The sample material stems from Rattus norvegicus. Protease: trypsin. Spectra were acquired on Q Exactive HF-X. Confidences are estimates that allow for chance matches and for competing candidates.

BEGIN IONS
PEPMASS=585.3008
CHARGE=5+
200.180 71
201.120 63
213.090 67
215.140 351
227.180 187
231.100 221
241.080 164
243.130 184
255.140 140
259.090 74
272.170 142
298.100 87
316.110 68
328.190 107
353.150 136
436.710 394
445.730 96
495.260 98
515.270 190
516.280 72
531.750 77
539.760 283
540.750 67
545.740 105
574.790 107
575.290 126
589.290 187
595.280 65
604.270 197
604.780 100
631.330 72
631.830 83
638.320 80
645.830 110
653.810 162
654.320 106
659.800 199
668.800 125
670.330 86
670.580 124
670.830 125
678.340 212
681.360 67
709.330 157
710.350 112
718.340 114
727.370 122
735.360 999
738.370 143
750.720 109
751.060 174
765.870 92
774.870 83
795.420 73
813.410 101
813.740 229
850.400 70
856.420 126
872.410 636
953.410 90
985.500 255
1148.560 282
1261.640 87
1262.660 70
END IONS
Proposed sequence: ILEEGMAARPEHIDVIYLHGYGWPR [very strong, 99%]
PTMs: none | Chemical formula: C134H200N36O36S | Calculated mass: 2921.4647 Da | Mass error: +1.0 ppm | Share of listed intensity explained: 50% | Cleavages seen: 12 of 24 | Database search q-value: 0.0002 | Source protein: Peroxisomal bifunctional enzyme (Ehhadh, P07896) | Observed mass: 2921.468 Da | Residues the ladder does not order: I1-E3, G5-M6, A7-I13, D14-V15, G22-W23, P24-R25
Assigned peaks:
241.080 → int(EE-H2O)
259.090 → int(EE)
272.170 → y2
298.100 → int(EEG-H2O)
316.110 → int(EEG)
436.710 → y7++
515.270 → y4
574.790 → y9++
575.290 → y9++ M+1
631.330 → y10++
631.830 → y10++ M+1
678.340 → y5
718.340 → y6-NH3
735.360 → y6
738.370 → y12++
750.720 → y19+++
751.060 → y19+++ M+1
813.410 → y21+++
813.740 → y21+++ M+1
856.420 → y22+++
872.410 → y7
985.500 → y8
1148.560 → y9
1261.640 → y10